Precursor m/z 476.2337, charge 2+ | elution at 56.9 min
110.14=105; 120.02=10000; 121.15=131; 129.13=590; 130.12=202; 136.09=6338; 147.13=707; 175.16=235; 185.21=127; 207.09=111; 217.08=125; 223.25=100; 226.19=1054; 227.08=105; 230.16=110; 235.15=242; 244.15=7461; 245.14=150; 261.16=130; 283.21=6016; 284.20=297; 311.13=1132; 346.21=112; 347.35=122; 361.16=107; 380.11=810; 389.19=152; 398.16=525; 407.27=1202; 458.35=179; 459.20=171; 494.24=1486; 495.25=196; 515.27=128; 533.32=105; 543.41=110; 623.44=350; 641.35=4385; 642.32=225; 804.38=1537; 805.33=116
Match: FYFSYPK - almost certain, 99%
Elemental formula: C50H62N8O11
Error: -1.0 ppm
Matched intensity: 69%
Cleavages seen: 6 of 6
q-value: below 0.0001
Protein: Uncharacterized protein (SPN3US_0029, G5DEC2)
Taxon: Salmonella phage
Precursor neutral mass: 950.453 Da
Order not shown by the fragments: none
Peak annotations: 244.15 (y2) | 136.09 (imm(Y)) | 283.21 (a2) | 641.35 (y5) | 804.38 (y6) | 494.24 (y4) | 407.27 (y3) | 311.13 (b2) | 226.19 (y2-18) | 147.13 (y1) | 129.13 (y1-18) | 623.44 (y5-18) | 642.32 (y5 isotope) | 495.25 (y4 isotope)

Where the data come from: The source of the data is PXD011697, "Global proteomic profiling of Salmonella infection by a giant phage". This sample is of Salmonella phage SPN3US origin. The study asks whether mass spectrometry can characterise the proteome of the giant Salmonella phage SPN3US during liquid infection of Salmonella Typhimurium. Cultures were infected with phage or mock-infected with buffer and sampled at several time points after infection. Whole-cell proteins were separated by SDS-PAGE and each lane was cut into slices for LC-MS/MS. Recorded for this sample: material: cells; medium: M9CA medium with glucose. Proteolysis: trypsin. The measurements were made on Orbitrap Fusion Lumos. MS2 resolution: low (0.5 m/z tolerance).